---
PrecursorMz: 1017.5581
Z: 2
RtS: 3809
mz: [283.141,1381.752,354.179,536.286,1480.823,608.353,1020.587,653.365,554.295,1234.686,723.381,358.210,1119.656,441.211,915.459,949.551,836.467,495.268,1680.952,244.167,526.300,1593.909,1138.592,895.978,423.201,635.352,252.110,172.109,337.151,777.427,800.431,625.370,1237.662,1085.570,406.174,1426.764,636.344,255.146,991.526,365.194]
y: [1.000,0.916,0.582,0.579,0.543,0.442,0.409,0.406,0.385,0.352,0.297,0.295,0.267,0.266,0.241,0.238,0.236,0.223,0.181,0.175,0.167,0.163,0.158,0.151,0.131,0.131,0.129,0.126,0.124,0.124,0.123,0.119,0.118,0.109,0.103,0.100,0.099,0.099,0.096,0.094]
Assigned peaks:
m/z 244.17: y(2) +PK
m/z 358.21: y(3) +N
m/z 495.27: y(4) +H
m/z 608.35: y(5) +L
m/z 723.38: y(6) +D
m/z 836.47: y(7) +L
m/z 949.55: y(8) +L
m/z 1020.59: y(9) +A
m/z 1119.66: y(10) +V
m/z 1234.69: y(11) +D
m/z 1381.75: y(12) +F
m/z 1480.82: y(13) +V
m/z 1593.91: y(14) +L
m/z 1680.95: y(15) +S
m/z 283.14: b(3) +PGQ
m/z 354.18: b(4) +A
m/z 441.21: b(5) +S
m/z 554.30: b(6) +L
m/z 653.37: b(7) +V
m/z 800.43: b(8) +F
m/z 915.46: b(9) +D
m/z 1085.57: b(11) +VA
m/z 1426.76: b(14) +LLD
m/z 895.98: b(17)(2+) +LHN
m/z 337.15: b(4)-17
m/z 423.20: b(5)-18
m/z 536.29: b(6)-18
m/z 635.35: b(7)-18
m/z 636.34: b(7)-17
m/z 255.15: a(3)
m/z 526.30: a(6)
m/z 625.37: a(7)
m/z 252.11: int HN
m/z 365.19: int LHN
Suggested sequence: PGQASLVFDVALLDLHNPK
Estimated confidence: very high
Mods: none; Error: +3.5 ppm; Share of listed intensity explained: 93%; Backbone bonds with an ion: 15 of 18; From protein: Peptidyl-prolyl cis-trans isomerase FKBP9 (FKBP9, O95302); Residues: 239-257; Precursor neutral mass: 2033.102 Da

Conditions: The sample comes from Homo sapiens. Peptides were fragmented with HCD.